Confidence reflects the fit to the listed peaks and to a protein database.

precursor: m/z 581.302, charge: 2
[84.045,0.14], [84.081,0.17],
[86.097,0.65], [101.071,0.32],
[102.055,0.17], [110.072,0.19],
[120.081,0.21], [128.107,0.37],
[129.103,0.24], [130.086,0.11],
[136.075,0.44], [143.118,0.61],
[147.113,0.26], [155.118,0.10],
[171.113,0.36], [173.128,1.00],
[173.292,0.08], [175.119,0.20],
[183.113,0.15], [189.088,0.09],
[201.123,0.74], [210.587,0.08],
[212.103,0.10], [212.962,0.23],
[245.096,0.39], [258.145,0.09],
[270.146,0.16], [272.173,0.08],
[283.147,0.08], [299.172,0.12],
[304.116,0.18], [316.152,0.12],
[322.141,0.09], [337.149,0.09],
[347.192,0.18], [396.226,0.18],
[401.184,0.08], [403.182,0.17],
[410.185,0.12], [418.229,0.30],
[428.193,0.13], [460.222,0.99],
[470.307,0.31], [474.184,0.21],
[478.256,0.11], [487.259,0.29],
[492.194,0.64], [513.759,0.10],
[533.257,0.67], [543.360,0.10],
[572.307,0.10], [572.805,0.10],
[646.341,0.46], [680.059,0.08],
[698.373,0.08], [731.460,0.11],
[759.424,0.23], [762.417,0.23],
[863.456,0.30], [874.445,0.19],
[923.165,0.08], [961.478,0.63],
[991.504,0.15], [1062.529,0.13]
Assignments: 84.045 = imm E-H2O, 84.081 = imm K-NH3, 86.097 = imm L/I, 102.055 = imm E, 129.103 = y1-H2O+, 130.086 = y1-NH3+, 147.113 = y1+, 173.128 = a2+, 183.113 = b2-H2O+, 201.123 = b2+, 258.145 = y2-H2O+, 270.146 = b3-H2O+, 304.116 = internal TSD, 316.152 = internal SDI, 347.192 = y3+, 403.182 = b4+, 418.229 = y4+, 533.257 = y5+, 646.341 = y6+, 759.424 = y7+, 874.445 = y8+, 961.478 = y9+, 1062.529 = y10+
Matches:
1. VTSDIIN[Deamidated]AAEK, probability 99%
Modifications: deamidation on N7 | Elemental formula: C49H84N12O20 | Calculated mass: 1160.5925 Da | Matched intensity: 45% | Cleavages seen: 9 of 10 | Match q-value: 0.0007 | Source protein: D-3-phosphoglycerate dehydrogenase (PHGDH, Q5EAD2) | Location: 59-69 | Protein's organism: Bos taurus | Order not shown by the fragments: A9-E10

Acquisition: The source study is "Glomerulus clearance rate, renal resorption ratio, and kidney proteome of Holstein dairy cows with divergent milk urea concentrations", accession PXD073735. The sample under study is from Bos taurus. Sample conditions: strain: German Holstein; material: kidney cortex and medulla; medium: total mixed ration, 15% crude protein. Protease for the digest: trypsin. MS instrument: Q Exactive HF.